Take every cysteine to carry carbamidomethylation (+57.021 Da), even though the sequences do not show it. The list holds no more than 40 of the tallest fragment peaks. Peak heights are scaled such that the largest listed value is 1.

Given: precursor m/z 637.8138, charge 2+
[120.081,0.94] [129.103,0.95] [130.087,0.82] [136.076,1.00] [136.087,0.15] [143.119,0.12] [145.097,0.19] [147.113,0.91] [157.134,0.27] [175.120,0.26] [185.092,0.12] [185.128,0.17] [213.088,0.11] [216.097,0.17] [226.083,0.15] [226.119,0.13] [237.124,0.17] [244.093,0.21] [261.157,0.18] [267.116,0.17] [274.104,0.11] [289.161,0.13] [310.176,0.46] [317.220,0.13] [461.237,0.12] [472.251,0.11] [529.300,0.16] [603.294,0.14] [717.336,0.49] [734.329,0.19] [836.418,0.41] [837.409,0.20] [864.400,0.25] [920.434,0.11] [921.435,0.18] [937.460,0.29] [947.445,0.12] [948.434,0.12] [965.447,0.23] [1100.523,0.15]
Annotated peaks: 120.081 -> imm(F) | 129.103 -> y1-H2O | 130.087 -> y1-NH3 | 136.076 -> imm(Y) | 147.113 -> y1 | 310.176 -> y2 | 472.251 -> b4 | 603.294 -> b5 | 717.336 -> b7 | 864.400 -> b8 | 937.460 -> a9 | 947.445 -> b9-H2O | 965.447 -> b9
Best hit: RDTVMGGFTYK [0.99]
Calculated mass: 1273.6125 Da
Precursor error: +0.4 ppm
Share of listed intensity explained: 59%
Protein's organism: Proteus mirabilis

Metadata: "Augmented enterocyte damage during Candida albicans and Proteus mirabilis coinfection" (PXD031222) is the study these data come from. Species listed for the study: Candida albicans and Proteus mirabilis HI4320. The sample: strain: HI4320; medium: KBM cell culture medium; treatment: none (unconditioned medium); time: 5 h. Enzyme: trypsin. MS instrument: Q Exactive HF.